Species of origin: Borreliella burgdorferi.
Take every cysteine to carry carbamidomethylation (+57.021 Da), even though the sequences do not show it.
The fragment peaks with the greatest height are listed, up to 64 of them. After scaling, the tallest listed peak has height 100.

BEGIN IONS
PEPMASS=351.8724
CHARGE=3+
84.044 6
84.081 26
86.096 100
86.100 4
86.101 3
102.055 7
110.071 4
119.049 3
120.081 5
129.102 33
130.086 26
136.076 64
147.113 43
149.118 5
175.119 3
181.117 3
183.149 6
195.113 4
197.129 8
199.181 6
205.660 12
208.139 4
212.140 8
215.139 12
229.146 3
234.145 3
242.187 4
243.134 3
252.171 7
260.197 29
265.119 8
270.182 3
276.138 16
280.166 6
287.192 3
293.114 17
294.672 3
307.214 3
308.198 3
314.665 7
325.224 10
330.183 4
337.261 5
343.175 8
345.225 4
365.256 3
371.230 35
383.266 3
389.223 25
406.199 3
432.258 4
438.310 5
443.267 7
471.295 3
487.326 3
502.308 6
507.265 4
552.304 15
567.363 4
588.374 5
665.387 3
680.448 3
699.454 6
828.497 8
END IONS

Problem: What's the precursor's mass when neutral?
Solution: By the relation M = (m/z − 1.00728) × 3, M is 1052.595 Da.

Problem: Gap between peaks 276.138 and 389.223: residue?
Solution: The gap comes to 113.085. The residue that fits is leucine or isoleucine (L/I), residue mass 113.084.

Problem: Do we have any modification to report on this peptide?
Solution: Yes, specifically oxidation on M1.

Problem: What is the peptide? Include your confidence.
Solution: M[+15.9949]KILYEIK
Match confidence: almost certain

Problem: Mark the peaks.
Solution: 84.04 [imm E-H2O]; 84.08 [imm K-NH3]; 86.10 [imm L/I]; 102.06 [imm E]; 129.10 [y1-H2O]; 130.09 [y1-NH3]; 136.08 [imm Y]; 147.11 [y1]; 195.11 [b3 2+]; 212.14 [b2-CH4SO]; 215.14 [internal EI-CO]; 242.19 [y2-H2O]; 243.13 [internal EI]; 260.20 [y2]; 265.12 [internal YE-CO]; 276.14 [b2]; 293.11 [internal YE]; 325.22 [b3-CH4SO]; 371.23 [y3-H2O]; 389.22 [b3]; 406.20 [internal LYE]; 438.31 [b4-CH4SO]; 502.31 [b4]; 552.30 [y4]

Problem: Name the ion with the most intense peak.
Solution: The peak at m/z 86.096 is the ion imm L/I, which here means the immonium ion of leucine or isoleucine.

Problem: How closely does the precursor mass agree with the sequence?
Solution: That is an error of +1.3 ppm, since the calculated m/z is 351.8719.